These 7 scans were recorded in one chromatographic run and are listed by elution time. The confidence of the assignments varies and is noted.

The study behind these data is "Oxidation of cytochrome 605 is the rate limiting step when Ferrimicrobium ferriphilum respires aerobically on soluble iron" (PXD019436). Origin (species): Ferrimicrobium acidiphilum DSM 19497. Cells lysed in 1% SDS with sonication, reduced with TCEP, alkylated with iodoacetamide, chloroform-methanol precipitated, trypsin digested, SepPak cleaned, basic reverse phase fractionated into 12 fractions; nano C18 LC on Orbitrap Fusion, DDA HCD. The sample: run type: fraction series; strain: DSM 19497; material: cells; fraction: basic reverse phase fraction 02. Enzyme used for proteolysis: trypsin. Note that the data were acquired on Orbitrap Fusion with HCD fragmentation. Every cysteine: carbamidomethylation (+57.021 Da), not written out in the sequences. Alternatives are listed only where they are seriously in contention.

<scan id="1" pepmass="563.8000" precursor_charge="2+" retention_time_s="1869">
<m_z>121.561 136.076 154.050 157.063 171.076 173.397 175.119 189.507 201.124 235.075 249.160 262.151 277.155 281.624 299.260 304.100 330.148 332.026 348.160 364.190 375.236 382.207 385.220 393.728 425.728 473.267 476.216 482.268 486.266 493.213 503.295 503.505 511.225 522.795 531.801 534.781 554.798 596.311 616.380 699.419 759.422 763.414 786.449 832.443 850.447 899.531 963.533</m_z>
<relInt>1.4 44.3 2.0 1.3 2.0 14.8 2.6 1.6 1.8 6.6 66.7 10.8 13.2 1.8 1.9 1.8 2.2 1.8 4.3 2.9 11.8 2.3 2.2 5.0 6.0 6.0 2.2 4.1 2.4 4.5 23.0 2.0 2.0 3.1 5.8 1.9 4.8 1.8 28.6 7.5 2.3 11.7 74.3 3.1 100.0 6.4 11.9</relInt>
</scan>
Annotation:
* 136.08 = immonium Y
* 175.12 = y1
* 201.12 = int(LS)
* 235.08 = int(SM[Oxidation])
* 249.16 = a2
* 262.15 = y2
* 277.16 = b2
* 330.15 = int(LSM[Oxidation]-H2O)
* 348.16 = int(LSM[Oxidation])
* 364.19 = b3
* 375.24 = y3
* 382.21 = y6++
* 393.73 = y7-CH4SO++
* 425.73 = y7++
* 473.27 = y8-H2O++
* 476.22 = int(SM[Oxidation]IQ)
* 482.27 = y8++
* 486.27 = y4-NH3
* 493.21 = b4-H2O
* 503.30 = y4
* 511.23 = b4
* 531.80 = precursor-CH4SO++
* 554.80 = precursor-H2O++
* 616.38 = y5
* 699.42 = y6-CH4SO
* 763.41 = y6
* 786.45 = y7-CH4SO
* 832.44 = y7-H2O
* 850.45 = y7
* 899.53 = y8-CH4SO
* 963.53 = y8
Putative peptide: YLSM[Oxidation]IQISR
Probability: 0.99
Also possible: none

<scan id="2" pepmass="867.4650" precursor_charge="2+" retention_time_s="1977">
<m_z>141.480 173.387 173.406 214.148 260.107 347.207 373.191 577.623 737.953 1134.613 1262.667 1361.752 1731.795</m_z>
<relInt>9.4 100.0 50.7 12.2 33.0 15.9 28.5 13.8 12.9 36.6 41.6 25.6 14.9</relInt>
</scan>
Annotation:
* 260.11 = b2
* 347.21 = y3
* 373.19 = b3
* 1134.61 = y12
* 1262.67 = y13
* 1361.75 = y14
Putative peptide: CVIVQGSTSSIGVVTAR
Probability: 0.90
Also possible: none

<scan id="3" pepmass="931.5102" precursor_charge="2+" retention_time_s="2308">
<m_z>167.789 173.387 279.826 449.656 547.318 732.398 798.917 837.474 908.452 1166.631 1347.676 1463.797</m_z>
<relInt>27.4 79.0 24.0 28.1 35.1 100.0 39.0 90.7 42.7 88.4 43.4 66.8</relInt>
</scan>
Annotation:
* 547.32 = y5
* 732.40 = y14++
* 837.47 = y16++
* 1166.63 = y11
* 1463.80 = y14
Putative peptide: STPLPSLPSQLGHTLTGR
Probability: 0.60
Also possible: none of these (prob. 0.40)

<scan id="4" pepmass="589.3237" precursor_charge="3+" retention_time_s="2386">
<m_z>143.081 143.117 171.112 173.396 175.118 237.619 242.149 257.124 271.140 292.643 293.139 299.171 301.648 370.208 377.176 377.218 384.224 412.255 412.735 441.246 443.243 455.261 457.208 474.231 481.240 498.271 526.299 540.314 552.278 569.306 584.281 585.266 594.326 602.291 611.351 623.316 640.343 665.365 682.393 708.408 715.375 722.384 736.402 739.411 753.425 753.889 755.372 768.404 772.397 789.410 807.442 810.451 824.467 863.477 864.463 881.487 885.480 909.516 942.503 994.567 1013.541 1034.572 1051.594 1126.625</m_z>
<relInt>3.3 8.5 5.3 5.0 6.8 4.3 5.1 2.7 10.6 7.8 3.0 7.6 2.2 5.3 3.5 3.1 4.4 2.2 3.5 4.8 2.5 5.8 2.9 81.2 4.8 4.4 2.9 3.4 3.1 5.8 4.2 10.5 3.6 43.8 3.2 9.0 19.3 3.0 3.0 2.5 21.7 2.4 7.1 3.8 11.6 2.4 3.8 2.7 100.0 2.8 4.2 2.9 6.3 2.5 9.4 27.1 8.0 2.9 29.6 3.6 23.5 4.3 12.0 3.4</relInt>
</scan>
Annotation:
* 143.08 = b2
* 143.12 = int(GI-CO)
* 171.11 = int(GI)
* 175.12 = y1
* 237.62 = y4++
* 242.15 = int(QL)
* 257.12 = int(ANA)
* 271.14 = b3
* 292.64 = y5-H2O++
* 293.14 = y5-NH3++
* 299.17 = int(LAN)
* 301.65 = y5++
* 370.21 = int(LANA)
* 377.18 = y3
* 384.22 = b4
* 412.26 = int(IGIQ)
* 443.24 = y8++
* 455.26 = b5
* 457.21 = y4-NH3
* 474.23 = y4
* 498.27 = y10-H2O++
* 552.28 = b6-NH3
* 569.31 = b6
* 584.28 = y5-H2O
* 585.27 = y5-NH3
* 602.29 = y5
* 623.32 = b7-NH3
* 640.34 = b7
* 715.38 = y6
* 736.40 = b8-NH3
* 739.41 = y15-H2O++
* 753.43 = b8
* 755.37 = y7-NH3
* 772.40 = y7
* 807.44 = b9-NH3
* 824.47 = b9
* 863.48 = b10-H2O
* 864.46 = b10-NH3
* 881.49 = b10
* 885.48 = y8
* 942.50 = y9
* 994.57 = b11
* 1013.54 = y10
* 1034.57 = b12-NH3
* 1051.59 = b12
* 1126.63 = y11
Putative peptide: AAQLANALAGIGIQPSDR
Probability: 0.99
Also possible: none

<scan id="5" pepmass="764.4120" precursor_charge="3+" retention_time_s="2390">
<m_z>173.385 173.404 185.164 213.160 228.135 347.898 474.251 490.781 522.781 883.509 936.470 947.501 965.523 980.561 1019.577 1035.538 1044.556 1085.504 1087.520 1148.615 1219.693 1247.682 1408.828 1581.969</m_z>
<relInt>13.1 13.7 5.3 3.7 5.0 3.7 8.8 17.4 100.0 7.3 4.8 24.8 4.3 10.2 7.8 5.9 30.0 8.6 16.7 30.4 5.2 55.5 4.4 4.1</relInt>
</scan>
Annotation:
* 185.16 = a2
* 213.16 = b2
* 474.25 = y9++
* 490.78 = y10-CH4SO++
* 522.78 = y10++
* 883.51 = y9-CH4SO
* 947.50 = y9
* 980.56 = y10-CH4SO
* 1019.58 = b9
* 1044.56 = y10
* 1148.62 = b10
* 1219.69 = a11
* 1247.68 = b11
Putative peptide: IVLVDGHWVEVPPSASM[Oxidation]LAVR
Probability: 0.90
Also possible: none

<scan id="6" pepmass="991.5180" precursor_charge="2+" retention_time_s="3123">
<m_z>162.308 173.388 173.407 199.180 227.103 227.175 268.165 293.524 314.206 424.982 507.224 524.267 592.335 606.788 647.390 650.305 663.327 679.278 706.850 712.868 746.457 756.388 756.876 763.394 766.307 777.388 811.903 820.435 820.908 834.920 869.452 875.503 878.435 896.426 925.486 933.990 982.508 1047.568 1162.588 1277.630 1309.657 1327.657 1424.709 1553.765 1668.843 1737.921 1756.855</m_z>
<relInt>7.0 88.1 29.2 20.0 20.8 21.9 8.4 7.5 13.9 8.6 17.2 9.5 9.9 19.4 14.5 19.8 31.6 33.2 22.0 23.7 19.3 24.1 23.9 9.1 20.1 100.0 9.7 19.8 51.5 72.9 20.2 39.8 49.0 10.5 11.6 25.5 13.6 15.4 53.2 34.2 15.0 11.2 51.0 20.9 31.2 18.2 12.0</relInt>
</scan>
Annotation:
* 199.18 = a2
* 227.10 = y2-H2O
* 227.18 = b2
* 314.21 = b3
* 507.22 = int(PFFD)
* 647.39 = int(PSVIHL)
* 679.28 = int(PFFDGD)
* 712.87 = y13++
* 763.39 = b14++
* 777.39 = y14-H2O++
* 820.44 = b7
* 834.92 = y15++
* 869.45 = b16++
* 875.50 = y8-H2O
* 878.44 = y16++
* 933.99 = b17++
* 982.51 = precursor-H2O++
* 1162.59 = y11
* 1277.63 = y12
* 1424.71 = y13
* 1553.77 = y14-H2O
* 1668.84 = y15
* 1737.92 = b16
Putative peptide: LLSPFFDGDPSVIHLVEP
Probability: 0.90
Also possible: none

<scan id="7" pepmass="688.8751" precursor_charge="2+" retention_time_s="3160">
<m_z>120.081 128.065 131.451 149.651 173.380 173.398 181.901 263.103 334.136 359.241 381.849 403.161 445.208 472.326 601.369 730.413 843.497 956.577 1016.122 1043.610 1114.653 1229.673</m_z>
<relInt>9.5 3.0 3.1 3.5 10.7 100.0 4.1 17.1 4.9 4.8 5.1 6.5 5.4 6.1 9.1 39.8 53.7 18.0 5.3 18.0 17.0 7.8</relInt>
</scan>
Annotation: -
Putative peptide: none found